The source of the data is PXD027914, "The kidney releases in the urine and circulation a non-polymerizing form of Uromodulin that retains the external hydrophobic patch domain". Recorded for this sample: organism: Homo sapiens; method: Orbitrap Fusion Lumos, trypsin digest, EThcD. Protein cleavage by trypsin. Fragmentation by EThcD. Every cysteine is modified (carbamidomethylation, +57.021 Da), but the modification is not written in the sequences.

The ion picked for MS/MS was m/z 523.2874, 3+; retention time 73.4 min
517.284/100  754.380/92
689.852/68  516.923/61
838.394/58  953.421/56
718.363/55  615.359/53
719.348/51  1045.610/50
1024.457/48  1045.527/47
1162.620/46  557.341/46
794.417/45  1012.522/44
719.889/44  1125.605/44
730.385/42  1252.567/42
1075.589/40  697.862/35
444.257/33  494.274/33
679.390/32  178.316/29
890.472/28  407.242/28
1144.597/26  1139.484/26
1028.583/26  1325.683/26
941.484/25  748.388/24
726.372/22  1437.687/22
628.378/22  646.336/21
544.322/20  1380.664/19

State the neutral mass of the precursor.
1566.840 Da [(m/z − 1.00728) × 3].

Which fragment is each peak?
z3: 407.242
z4: 494.274
z6: 679.390
z7: 794.417
z8: 941.484
z9: 1012.522
z10: 1125.605
c4: 444.257
c5: 557.341
c6: 628.378
c8: 890.472
c10: 1075.589
c11: 1162.620
c12: 1325.683
c13(2+): 719.889
p-18(3+): 517.284

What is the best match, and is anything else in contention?
QAINLAFDKGSYLK
Confidence: secure
Other possibilities: none close

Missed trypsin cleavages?
Number missed: 1, directly after K9.